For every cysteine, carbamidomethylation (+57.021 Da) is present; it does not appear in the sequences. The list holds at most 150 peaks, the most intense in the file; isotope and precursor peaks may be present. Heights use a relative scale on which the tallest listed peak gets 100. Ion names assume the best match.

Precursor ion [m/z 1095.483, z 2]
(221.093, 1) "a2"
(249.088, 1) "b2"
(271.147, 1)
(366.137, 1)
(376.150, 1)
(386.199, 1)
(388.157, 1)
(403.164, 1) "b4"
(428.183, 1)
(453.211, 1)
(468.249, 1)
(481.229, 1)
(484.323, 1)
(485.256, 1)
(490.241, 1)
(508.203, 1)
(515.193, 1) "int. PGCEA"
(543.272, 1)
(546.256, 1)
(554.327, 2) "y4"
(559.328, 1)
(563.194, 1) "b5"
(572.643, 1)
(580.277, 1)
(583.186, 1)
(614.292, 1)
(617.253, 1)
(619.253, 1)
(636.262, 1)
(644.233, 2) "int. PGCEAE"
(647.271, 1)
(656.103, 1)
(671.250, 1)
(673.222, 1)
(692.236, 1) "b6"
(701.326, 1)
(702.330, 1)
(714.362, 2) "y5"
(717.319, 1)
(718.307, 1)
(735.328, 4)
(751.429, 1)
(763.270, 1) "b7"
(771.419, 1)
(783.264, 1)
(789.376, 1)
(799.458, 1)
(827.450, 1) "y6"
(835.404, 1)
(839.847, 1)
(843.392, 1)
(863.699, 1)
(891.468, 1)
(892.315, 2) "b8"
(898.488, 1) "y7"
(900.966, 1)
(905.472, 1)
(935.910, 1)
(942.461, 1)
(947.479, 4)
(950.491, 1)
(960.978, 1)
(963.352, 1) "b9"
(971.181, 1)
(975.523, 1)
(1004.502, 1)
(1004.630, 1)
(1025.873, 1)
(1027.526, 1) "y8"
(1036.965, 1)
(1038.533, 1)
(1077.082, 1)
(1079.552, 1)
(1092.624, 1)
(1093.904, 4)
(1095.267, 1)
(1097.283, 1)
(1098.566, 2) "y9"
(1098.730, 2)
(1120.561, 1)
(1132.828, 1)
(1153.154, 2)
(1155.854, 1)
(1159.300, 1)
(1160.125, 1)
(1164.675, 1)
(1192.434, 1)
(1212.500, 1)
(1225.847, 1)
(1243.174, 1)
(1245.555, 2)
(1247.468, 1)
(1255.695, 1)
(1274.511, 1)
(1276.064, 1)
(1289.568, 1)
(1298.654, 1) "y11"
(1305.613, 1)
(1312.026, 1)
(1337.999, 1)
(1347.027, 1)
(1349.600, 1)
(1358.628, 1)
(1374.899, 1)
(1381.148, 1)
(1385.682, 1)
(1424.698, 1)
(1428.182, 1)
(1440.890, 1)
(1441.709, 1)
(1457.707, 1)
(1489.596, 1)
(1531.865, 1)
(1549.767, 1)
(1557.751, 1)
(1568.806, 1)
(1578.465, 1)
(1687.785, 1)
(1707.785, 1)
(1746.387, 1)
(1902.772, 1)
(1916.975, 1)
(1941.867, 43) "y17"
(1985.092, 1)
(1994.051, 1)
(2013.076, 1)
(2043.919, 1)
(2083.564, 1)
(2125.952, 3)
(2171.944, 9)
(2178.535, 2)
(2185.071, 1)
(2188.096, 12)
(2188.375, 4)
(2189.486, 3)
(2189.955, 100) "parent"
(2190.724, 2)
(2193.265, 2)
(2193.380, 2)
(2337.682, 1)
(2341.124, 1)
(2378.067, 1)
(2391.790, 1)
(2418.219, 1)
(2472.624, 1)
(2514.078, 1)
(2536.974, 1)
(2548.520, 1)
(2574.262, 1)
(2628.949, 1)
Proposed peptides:
  M[Oxidation]TPGCEAEAEAEALCFFIK (90%)
Mods: oxidation on M1 | Molecular formula: C94H144N22O32S3 | Protein's organism: Mus musculus

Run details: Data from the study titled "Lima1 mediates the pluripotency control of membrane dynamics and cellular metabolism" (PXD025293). Species of origin: Mus musculus. Recorded for this sample: treatment: proximity-dependent biotinylation of Lima1 interactors; extract: anti-biotin antibody enrichment of biotinylated peptides. Protein digestion was performed with trypsin. Mass spectrometer used: timsTOF Pro. Processing: isotope clusters collapsed and converted to charge 1; other peaks left as measured.